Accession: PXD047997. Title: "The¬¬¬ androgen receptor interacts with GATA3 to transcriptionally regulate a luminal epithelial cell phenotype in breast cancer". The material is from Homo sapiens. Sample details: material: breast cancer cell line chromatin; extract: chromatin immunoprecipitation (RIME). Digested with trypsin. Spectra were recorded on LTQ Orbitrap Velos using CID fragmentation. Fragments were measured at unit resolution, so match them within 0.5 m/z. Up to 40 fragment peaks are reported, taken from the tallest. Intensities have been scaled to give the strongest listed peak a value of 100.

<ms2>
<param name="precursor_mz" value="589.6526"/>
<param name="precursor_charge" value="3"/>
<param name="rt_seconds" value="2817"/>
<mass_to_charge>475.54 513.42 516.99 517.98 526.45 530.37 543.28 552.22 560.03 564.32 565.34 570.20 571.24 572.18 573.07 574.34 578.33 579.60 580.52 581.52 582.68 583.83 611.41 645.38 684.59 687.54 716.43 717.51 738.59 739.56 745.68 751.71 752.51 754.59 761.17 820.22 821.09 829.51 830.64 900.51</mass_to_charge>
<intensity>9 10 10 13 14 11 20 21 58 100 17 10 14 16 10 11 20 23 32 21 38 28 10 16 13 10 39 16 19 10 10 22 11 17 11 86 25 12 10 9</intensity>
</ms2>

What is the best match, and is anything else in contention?
KYGKDFQAIADVIGNK
Confidence in the match: 0.99
Lower-ranked matches: none

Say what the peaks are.
526.45: b9²⁺, 530.37: y5, 574.34: b5-H2O, 645.38: y6, 716.43: y7, 717.51: y7 13C, 738.59: y14²⁺, 820.22: y15²⁺, 829.51: y8, 900.51: y9

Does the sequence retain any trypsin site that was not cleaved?
After K1 and K4; 2 in total.

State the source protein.
REST corepressor 3 (RCOR3, Q9P2K3), residues 304 to 319.

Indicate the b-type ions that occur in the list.
b9.